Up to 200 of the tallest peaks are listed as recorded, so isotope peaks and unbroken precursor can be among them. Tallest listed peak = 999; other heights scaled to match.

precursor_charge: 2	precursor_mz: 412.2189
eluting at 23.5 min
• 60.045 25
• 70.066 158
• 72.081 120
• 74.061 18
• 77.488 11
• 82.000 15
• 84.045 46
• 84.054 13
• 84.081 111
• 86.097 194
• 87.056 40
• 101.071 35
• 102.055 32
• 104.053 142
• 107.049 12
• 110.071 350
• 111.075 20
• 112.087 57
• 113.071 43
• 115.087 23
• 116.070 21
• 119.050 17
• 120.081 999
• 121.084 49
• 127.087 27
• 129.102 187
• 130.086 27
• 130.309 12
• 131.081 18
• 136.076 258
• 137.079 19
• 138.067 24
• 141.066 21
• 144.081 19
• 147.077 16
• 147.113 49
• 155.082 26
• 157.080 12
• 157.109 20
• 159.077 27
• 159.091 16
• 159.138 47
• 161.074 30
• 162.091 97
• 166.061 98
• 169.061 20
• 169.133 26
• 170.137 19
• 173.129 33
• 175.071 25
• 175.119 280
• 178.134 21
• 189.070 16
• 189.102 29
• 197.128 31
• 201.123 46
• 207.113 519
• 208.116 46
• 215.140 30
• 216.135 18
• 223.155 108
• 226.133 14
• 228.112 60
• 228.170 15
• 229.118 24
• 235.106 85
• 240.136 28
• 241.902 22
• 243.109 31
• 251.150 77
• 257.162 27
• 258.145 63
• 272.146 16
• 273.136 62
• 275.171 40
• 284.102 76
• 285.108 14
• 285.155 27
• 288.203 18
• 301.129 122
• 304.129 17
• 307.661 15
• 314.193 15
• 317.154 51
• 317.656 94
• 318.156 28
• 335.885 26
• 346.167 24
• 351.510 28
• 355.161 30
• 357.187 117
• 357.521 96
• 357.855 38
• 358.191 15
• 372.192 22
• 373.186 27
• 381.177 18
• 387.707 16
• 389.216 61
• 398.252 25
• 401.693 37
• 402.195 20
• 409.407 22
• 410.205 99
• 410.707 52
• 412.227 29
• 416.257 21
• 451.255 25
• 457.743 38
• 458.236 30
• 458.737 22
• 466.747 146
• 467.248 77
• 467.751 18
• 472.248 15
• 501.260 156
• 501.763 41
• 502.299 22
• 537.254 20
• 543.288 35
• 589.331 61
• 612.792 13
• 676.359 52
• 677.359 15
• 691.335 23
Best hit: FSSLNQK (99%)
Formula: C36H58N10O12; Monoisotopic mass: 822.4236 Da; Error: -0.4 ppm; Share of listed intensity explained: 37%; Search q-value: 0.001; Taxon: Mus musculus; Order not fixed by the main ion series: none
Peak annotations: imm. S = 60.045; imm. Q-NH3 = 84.045; imm. K-NH3 = 84.081; imm. L/I = 86.097; imm. N = 87.056; imm. Q = 101.071; imm. F = 120.081; imm. F 13C = 121.084; y1-H2O = 129.102; y1-NH3 = 130.086; y1 = 147.113; a2 = 207.113; a2 13C = 208.116; b2 = 235.106; y2-H2O = 257.162; y2-NH3 = 258.145; y2 = 275.171; b3-H2O = 304.129; y3-NH3 = 372.192; y3 = 389.216; y4 = 502.299; y5 = 589.331; y6 = 676.359; y6 13C = 677.359

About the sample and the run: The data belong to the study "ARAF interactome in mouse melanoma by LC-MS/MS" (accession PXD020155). Sample species: Mus musculus. NP40 lysis; anti-ARAF immunoprecipitation with protein-A magnetic beads; on-bead trypsin/LysC digestion; C18 StageTip desalting; nanoLC on a 50 cm C18 column; Q Exactive HF-X, data-dependent top-20 HCD, label-free. Enzymatic digestion was performed using trypsin. These are HCD spectra acquired on Q Exactive HF-X.